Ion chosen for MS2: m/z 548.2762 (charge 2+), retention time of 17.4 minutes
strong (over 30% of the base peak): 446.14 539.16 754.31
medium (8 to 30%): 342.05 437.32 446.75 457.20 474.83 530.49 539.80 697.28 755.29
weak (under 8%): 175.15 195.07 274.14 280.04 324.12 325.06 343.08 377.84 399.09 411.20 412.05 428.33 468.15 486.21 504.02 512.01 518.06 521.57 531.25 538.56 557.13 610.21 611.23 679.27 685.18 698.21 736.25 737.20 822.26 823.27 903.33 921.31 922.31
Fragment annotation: y1 175.15, y2 274.14, b3-H2O 324.12, b3 342.05, y7++ 377.84, b4 399.09, y3 411.20, y3 isotope 412.05, y8-H2O++ 437.32, y8++ 446.14, y9++ 474.83, b5 486.21, b6 557.13, y5 610.21, y5 isotope 611.23, b7 685.18, y6 697.28, y6 isotope 698.21, y7 754.31, y7 isotope 755.29, b8 822.26, b8 isotope 823.27, b9 921.31, b9 isotope 922.31
Putative peptide: FGHGSAQHVR
Chance of being right: 0.99
Mods: none | Calculated mass: 1094.5370 Da | Matched intensity: 63% | Backbone bonds with an ion: 9 of 9 | Species: Escherichia coli

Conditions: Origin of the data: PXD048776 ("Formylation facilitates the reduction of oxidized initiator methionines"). Material from Escherichia coli was analysed. Recorded for this sample: method: C18 nanoLC, Orbitrap Fusion Lumos, positive mode, DDA CID. The protease used was trypsin. Acquired with CID fragmentation. Fragment masses are of low resolution, good to about 0.5 m/z.